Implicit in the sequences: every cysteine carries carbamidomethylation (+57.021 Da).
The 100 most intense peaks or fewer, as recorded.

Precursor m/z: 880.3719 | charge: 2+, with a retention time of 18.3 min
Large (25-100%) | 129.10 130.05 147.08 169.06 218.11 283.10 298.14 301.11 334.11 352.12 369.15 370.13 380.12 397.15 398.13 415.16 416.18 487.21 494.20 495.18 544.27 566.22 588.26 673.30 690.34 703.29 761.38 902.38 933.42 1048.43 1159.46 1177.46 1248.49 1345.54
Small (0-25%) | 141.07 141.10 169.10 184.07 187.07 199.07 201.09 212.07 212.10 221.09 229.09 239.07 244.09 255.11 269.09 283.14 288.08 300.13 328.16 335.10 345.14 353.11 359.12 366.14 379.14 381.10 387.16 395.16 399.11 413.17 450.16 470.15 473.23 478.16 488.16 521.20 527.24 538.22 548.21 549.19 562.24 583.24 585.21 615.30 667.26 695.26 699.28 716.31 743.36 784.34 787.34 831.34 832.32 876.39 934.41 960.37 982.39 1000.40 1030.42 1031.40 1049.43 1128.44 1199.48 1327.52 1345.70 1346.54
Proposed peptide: EGNNPAEN[Deamidated]GDAKTDQAQ
Certainty: secure, 99%
Formula: C68H106N22O33
Error: -0.0 ppm
Intensity explained: 43%
Cleavages seen: 10 of 16
Taxon: Homo sapiens
Neutral mass: 1758.729 Da
Matched peaks:
- 397.15: b4-H2O
- 761.38: y7
- 398.13: b4-NH3
- 933.42: y9
- 298.14: int(PAE)
- 147.08: y1
- 218.11: y2
- 566.22: b6-NH3
- 283.10: b3-H2O
- 495.18: b5-NH3
- 415.16: b4
- 169.06: b2-H2O
- 690.34: y6
- 301.11: b3
- 673.30: y13++
- 416.18: int(TDQA)
- 494.20: b5-H2O
- 130.05: y1-NH3
- 413.17: int(PAEN[Deamidated])
- 359.12: int(N[Deamidated]GDA)
- 387.16: a4
- 201.09: y2-NH3
- 345.14: int(TDQ)
- 328.16: y3-H2O
- 787.34: y15++
- 585.21: int(PAEN[Deamidated]GD)
- 695.26: b7-NH3
- 288.08: int(N[Deamidated]GD)
- 244.09: int(GDA)
- 583.24: b6
- 473.23: int(KTDQ)
- 562.24: y5
- 283.14: int(NPA)
- 187.07: b2

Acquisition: organism=Homo sapiens. Fragmentation was carried out by HCD.